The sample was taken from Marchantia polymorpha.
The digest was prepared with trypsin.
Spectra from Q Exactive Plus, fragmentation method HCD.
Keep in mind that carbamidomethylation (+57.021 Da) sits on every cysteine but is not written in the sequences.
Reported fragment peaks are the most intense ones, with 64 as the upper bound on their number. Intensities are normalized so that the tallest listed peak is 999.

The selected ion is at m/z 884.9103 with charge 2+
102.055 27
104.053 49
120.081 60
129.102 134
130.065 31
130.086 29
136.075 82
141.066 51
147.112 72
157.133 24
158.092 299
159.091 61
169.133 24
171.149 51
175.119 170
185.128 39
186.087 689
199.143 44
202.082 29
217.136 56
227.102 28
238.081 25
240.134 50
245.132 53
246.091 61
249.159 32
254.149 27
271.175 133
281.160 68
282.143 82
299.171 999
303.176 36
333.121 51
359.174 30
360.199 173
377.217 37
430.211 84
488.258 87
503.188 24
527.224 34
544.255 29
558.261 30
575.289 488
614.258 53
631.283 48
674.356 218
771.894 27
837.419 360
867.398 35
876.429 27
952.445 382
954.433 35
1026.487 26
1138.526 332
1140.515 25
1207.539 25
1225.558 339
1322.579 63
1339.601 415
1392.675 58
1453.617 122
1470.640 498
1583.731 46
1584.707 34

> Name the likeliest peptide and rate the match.
NAIMNSWDYVSQGQR
Confidence: near certain

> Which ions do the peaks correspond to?
- y1, 175.119
- y2, 303.176
- y3, 360.199
- y4, 488.258
- y5, 575.289
- y6, 674.356
- y7, 837.419
- y8, 952.445
- y9, 1138.526
- y10, 1225.558
- y11, 1339.601
- y12, 1470.640
- y13, 1583.731
- b2, 186.087
- b3, 299.171
- b4, 430.211
- b5, 544.255
- b6, 631.283
- y5-NH3, 558.261
- y10-H2O, 1207.539
- y11-NH3, 1322.579
- y12-NH3, 1453.617
- b3-H2O, 281.160
- b3-NH3, 282.143
- b5-NH3, 527.224
- b6-NH3, 614.258
- a2, 158.092
- a3, 271.175
- internal-AI-CO, 157.133
- internal-AI, 185.128
- internal-NS, 202.082
- internal-IM-CO, 217.136
- internal-IM, 245.132
- internal-MN, 246.091
- internal-MNS, 333.121
- internal-IMN, 359.174
- internal-NSWD, 503.188
- Imm-M, 104.053
- Imm-Y, 136.075
- Imm-W, 159.091

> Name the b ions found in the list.
b2, b3, b4, b5 and b6.